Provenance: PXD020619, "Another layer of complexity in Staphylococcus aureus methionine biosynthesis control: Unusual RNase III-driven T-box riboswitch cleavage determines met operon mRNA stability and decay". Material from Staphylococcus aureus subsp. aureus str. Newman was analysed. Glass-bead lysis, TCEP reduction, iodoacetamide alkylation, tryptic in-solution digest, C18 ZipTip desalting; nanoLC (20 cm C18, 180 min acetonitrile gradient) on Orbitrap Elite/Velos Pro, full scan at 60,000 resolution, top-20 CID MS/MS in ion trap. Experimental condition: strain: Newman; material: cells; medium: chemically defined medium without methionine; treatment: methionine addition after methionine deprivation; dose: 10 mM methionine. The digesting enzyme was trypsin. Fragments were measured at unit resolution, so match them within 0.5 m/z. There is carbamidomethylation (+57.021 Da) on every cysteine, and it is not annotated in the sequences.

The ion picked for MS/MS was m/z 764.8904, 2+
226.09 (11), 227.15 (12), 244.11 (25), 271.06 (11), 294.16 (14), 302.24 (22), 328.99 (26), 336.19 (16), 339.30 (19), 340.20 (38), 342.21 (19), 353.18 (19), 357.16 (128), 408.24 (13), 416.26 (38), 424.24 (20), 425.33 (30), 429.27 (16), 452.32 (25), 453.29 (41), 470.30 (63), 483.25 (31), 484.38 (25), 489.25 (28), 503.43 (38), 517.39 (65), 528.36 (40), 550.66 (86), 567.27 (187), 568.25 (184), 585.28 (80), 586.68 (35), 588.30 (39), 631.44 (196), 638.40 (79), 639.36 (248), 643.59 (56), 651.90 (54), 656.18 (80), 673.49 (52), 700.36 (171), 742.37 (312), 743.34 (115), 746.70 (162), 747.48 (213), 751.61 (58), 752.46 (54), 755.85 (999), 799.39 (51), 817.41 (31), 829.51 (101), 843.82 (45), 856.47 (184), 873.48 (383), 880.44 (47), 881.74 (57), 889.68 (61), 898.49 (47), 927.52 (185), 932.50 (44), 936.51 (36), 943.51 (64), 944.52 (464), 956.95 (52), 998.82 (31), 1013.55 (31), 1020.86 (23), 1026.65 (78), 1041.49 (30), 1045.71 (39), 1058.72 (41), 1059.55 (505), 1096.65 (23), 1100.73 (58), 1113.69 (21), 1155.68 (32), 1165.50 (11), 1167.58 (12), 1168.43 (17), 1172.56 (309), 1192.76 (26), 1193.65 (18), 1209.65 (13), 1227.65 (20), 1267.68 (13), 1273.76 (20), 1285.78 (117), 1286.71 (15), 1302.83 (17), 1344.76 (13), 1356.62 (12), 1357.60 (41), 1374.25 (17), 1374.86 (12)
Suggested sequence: QDILDAIENTNFK[Label:13C(6)15N(2)]
Confidence: 99%
Monoisotopic mass: 1527.7660 Da | Precursor error: +0.1 ppm | Intensity explained: 62% | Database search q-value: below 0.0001 | Protein's organism: Staphylococcus aureus | Order not fixed by the main ion series: Q1-D2, I7-E8, F12-K13
Assignments: 244.11: b2; 302.24: y2; 340.20: b3-NH3; 357.16: b3; 416.26: y3; 452.32: b4-H2O; 453.29: b4-NH3; 470.30: b4; 517.39: y4; 567.27: b5-H2O; 585.28: b5; 631.44: y5; 638.40: b6-H2O; 639.36: b6-NH3; 643.59: y11(2+); 656.18: b6; 755.85: prec-H2O(2+); 856.47: y7-NH3; 873.48: y7; 880.44: b8-H2O; 898.49: b8; 927.52: y8-NH3; 944.52: y8; 1041.49: y9-H2O; 1059.55: y9; 1096.65: b10-NH3; 1113.69: b10; 1155.68: y10-NH3; 1172.56: y10; 1227.65: b11; 1285.78: y11; 1286.71: y11+i; 1357.60: b12-NH3